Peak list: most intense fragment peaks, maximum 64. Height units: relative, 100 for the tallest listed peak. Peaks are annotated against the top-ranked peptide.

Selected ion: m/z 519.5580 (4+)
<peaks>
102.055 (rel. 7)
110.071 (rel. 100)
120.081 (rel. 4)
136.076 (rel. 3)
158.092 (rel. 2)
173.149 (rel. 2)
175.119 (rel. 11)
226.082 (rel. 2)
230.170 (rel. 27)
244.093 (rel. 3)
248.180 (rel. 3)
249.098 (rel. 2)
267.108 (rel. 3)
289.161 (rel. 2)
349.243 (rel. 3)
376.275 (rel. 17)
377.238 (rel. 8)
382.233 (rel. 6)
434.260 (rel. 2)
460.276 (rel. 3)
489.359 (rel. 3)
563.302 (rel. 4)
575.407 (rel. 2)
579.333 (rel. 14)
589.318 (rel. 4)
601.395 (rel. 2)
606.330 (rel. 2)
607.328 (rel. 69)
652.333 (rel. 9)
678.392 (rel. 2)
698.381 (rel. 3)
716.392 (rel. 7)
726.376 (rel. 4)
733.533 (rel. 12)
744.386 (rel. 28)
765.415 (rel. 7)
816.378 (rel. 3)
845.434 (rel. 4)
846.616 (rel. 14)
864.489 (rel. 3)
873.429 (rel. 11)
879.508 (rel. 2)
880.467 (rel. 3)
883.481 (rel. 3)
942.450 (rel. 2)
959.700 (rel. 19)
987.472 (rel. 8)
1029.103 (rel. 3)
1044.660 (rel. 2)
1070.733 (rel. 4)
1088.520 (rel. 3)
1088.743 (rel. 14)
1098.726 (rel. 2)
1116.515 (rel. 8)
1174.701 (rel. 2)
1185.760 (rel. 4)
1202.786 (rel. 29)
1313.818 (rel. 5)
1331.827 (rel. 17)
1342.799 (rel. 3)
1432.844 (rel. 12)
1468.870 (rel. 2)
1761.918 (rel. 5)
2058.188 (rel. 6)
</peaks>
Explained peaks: {"102.06": "imm(E)", "110.07": "imm(H)", "120.08": "imm(F)", "226.08": "int(EN-H2O)", "230.17": "tag ion", "244.09": "int(EN)", "249.10": "int(EH-H2O)", "267.11": "int(EH)", "349.24": "a1", "376.28": "y1", "377.24": "b1", "460.28": "b2-H2O", "579.33": "a3", "589.32": "b3-H2O", "607.33": "b3", "716.39": "a4", "726.38": "b4-H2O", "733.53": "y2", "744.39": "b4", "845.43": "a5", "846.62": "y3", "873.43": "b5", "959.70": "y4", "987.47": "b6", "1070.73": "y5-H2O", "1088.52": "a7", "1088.74": "y5", "1116.52": "b7", "1185.76": "y6-NH3", "1202.79": "y6", "1313.82": "y7-H2O", "1331.83": "y7"}
Call: (tmt)-FTEHENELIK(tmt)K(tmt) [99%]
Mods: a TMT 6/10/11-plex tag on the N-terminus, a TMT 6/10/11-plex tag on K10 and a TMT 6/10/11-plex tag on K11 | Error: -0.1 ppm | Explained intensity: 80% | Backbone bonds with an ion: 9 of 10 | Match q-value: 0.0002 | Observed mass: 2074.203 Da

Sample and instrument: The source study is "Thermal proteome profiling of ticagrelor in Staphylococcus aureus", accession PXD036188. The sample derives from Staphylococcus aureus. Recorded for this sample: tmt mix: ticagrelor doses and temperatures (2D thermal proteome profiling). The proteins underwent trypsin digestion. These spectra were measured on Q Exactive.